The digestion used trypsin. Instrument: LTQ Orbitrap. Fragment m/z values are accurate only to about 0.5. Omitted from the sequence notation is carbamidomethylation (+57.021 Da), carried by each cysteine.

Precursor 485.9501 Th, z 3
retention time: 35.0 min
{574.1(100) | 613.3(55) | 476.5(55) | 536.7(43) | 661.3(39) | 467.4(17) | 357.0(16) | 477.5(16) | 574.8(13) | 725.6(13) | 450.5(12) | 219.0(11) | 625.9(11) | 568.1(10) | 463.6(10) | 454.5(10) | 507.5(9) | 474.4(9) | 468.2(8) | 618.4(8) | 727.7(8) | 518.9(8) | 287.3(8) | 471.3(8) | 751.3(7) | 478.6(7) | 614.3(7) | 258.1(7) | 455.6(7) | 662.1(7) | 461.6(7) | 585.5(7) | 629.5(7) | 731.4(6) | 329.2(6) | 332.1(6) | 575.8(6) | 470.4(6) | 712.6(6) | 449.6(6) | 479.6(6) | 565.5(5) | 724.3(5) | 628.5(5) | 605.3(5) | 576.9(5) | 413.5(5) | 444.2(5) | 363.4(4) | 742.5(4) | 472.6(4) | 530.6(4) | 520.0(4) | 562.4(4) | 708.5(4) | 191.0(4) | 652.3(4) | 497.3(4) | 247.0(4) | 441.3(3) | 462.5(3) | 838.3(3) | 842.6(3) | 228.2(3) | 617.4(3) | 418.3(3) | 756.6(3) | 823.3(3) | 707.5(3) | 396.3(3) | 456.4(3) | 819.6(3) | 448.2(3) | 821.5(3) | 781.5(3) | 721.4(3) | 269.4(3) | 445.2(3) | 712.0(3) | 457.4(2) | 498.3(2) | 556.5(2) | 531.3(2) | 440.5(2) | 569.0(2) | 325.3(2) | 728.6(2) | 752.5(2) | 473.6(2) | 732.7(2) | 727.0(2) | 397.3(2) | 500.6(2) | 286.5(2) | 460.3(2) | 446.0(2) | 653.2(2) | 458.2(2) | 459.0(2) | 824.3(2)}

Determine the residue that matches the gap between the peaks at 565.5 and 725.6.
Spacing 160.1 -> cysteine (C) with carbamidomethylation, residue mass 160.0.

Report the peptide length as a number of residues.
It contains 12 residues.

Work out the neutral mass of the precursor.
Multiplying (m/z − 1.00728) by 3 gives a neutral mass of 1454.828 Da.

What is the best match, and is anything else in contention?
* K(+6)AVLFCLSEDK(+6)K(+6), near certain

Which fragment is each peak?
b4 at 418.3, b8-H2O 2+ at 454.5, b8 2+ at 463.6, y4 at 531.3, b5 at 565.5, y5 at 618.4, y10 2+ at 625.9, y11 2+ at 661.3, b6 at 725.6, y6 at 731.4

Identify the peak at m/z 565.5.
The peak at m/z 565.5 belongs to b5, i.e. the first 5 residues (KAVLF), charge 1+.

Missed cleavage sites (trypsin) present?
No site was missed.

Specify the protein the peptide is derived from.
Cofilin-1 (Cfl1, P18760), residues 34 to 45.